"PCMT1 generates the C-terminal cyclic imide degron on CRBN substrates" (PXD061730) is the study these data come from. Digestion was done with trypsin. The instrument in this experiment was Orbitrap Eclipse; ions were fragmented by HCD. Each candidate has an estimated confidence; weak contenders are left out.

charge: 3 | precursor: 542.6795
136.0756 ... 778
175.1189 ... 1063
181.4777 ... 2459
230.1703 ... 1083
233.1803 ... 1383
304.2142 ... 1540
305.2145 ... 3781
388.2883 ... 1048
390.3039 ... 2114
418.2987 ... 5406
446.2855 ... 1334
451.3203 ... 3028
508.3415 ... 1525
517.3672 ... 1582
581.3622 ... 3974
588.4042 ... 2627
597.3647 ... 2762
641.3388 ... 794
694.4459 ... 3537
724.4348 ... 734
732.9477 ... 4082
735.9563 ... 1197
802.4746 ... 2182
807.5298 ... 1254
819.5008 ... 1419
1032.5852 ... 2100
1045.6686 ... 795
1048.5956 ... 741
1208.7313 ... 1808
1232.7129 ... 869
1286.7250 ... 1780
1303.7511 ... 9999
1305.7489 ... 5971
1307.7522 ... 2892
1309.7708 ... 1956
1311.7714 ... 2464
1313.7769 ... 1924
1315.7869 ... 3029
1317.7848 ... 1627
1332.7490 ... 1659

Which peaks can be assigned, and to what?
451.32 = y1; 304.21 = y2++; 819.50 = y4; 1045.67 = y6; 1208.73 = y7; 418.30 = b1; 581.36 = b2; 694.45 = b3; 807.53 = b4; 802.47 = y4-NH3; 390.30 = a1; 136.08 = Imm-Y; 305.21 = whole tag

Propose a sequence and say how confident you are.
[TMTpro]-IYLLPDRK[TMTpro] (0.99)

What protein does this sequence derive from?
Synaptotagmin-6 (SYT6, Q5T7P8, Homo sapiens), residues 271 to 278 (not unique: other genes encoding it, 7).

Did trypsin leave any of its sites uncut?
The chain stayed uncut after R7, which makes 1.